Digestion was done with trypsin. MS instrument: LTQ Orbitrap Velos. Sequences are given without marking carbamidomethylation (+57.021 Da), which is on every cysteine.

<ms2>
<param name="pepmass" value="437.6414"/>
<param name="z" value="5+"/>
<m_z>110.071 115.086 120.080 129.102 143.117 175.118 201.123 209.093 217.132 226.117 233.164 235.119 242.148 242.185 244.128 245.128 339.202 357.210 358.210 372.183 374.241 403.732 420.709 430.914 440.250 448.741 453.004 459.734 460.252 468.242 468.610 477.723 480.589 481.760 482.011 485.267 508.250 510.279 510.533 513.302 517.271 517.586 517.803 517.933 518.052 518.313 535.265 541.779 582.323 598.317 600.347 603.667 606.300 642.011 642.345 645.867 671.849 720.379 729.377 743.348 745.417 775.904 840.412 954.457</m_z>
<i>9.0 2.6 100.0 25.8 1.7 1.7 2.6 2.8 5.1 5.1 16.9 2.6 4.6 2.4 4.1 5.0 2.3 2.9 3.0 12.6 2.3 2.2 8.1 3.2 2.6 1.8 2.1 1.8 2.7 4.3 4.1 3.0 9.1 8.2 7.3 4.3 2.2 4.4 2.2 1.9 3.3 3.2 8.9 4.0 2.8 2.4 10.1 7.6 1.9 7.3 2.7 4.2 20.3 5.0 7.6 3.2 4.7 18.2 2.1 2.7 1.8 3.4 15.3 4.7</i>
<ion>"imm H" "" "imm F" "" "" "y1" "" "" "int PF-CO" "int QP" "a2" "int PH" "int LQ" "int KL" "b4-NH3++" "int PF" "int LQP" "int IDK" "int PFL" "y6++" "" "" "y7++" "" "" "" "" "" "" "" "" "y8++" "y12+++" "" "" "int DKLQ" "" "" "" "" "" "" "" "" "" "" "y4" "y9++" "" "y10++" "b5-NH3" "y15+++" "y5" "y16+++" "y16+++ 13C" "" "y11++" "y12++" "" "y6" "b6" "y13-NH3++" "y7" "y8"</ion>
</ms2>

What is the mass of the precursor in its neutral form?
2183.171 Da [(m/z − 1.00728) × 5].

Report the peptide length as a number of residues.
The peptide is 18 residues long.

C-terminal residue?
Arginine (R)

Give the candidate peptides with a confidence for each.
{"FIDKLQPFLKNPHAVCTR": "99%"}

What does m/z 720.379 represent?
The annotation at m/z 720.379 is y12++, which stands for the last 12 residues (PFLKNPHAVCTR), charge 2+.